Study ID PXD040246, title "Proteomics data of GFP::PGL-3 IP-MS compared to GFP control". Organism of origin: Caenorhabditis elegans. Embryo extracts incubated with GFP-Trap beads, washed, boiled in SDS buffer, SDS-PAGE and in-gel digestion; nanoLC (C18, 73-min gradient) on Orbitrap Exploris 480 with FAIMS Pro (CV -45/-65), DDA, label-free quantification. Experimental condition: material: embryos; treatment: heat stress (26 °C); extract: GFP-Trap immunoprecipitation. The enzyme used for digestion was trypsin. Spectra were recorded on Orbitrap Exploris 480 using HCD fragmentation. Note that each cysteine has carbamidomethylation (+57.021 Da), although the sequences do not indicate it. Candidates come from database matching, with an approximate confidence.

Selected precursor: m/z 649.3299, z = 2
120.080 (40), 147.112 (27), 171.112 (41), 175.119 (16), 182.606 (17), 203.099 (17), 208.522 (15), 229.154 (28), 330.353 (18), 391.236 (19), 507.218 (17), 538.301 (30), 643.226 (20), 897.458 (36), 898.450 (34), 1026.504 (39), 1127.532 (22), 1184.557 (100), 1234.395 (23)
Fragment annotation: y1 +K at 147.112, y3 +ML at 391.236, y4 +F at 538.301, y7 +DML at 897.458, y8 +E at 1026.504, y9 +T at 1127.532, y10 +G at 1184.557, b2 +IG at 171.112, F immonium at 120.080
ID: IGTEDMLFMLK (0.99)
Mods: none
Formula: C58H96N12O17S2
Monoisotopic mass: 1296.6458 Da
Error: -0.4 ppm
Explained intensity: 63%
Backbone bonds with an ion: 7 of 10
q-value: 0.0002